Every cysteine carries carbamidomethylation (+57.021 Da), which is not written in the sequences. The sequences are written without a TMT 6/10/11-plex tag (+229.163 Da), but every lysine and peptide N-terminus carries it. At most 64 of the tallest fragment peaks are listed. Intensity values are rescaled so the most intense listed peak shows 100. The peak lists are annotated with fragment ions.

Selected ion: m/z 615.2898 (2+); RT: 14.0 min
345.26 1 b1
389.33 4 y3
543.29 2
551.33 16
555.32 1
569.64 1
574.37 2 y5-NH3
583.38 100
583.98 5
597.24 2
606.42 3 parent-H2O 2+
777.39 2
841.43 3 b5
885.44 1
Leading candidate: DM[Oxidation]M[Oxidation]SDLTR
How sure: fairly high, 90%
Elemental formula: C45[13C]4H85N12[15N]O19S2
Precursor mass error: +1.6 ppm
Bonds covered: 2 of 7
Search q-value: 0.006
Measured neutral mass: 1228.565 Da

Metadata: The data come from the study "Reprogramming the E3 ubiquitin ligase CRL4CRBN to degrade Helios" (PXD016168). Sample species: Homo sapiens. Sample details: run type: fraction series; strain: Jurkat; material: cells; health: T-cell acute lymphoblastic leukemia cell line; time: 4 hours; tmt channels: vehicle (DMSO) x3, ALV1 1 µM, ALV2 1 µM; fraction: 19. The digesting enzyme was trypsin. Instrument: Orbitrap Fusion Lumos; fragmentation: CID. Fragment tolerance: 0.5 m/z.